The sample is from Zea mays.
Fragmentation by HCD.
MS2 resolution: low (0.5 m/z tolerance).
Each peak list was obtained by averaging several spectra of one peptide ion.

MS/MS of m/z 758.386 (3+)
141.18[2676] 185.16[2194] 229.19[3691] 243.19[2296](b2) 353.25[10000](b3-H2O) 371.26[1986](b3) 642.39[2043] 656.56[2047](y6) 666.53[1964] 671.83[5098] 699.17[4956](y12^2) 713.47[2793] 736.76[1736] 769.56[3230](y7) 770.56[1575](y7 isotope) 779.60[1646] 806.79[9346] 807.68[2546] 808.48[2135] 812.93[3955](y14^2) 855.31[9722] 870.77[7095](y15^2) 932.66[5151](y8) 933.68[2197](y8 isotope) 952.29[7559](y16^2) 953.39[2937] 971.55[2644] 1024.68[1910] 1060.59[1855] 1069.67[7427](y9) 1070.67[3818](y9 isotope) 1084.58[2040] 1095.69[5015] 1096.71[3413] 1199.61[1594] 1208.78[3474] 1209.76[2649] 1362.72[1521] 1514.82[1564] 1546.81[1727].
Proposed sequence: ELQYDLDNNVHYLDIAPLK
Confidence: near certain
Chemical formula: C103H157N25O33
Theoretical neutral mass: 2272.1376 Da
Matched intensity: 44%
Backbone bonds with an ion: 9 of 18